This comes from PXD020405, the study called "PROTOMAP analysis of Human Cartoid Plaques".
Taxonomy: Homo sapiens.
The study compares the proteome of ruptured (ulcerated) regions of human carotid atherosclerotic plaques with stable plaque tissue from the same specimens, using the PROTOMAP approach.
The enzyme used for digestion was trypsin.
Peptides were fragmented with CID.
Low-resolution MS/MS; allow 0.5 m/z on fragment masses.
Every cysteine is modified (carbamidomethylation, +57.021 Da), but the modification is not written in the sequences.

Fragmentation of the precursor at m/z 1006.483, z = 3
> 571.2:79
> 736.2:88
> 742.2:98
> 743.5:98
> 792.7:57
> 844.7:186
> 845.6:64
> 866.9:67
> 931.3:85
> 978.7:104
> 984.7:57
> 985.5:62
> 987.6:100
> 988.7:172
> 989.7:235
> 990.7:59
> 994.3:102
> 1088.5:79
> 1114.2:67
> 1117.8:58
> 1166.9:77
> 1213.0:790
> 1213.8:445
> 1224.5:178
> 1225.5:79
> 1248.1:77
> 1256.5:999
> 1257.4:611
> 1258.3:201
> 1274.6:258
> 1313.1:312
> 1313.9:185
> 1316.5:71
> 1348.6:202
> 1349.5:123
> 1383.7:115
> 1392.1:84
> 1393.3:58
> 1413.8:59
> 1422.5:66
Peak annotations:
mz,ion
844.7,y7
1224.5,y21 2+
743.5,y6
736.2,b13 2+
571.2,b5
1316.5,b23 2+
1422.5,b25 2+
845.6,y7 M+1
792.7,b14 2+
Candidates, best first:
1. VKNNDPEMTEVNVNNSDCITNEILVR	probable
Mods: only the fixed ones | Calculated mass: 3016.4230 Da | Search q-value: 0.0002 | Source protein: Leiomodin-1 (LMOD1, P29536) | Residues: 325-350 | Organism: Homo sapiens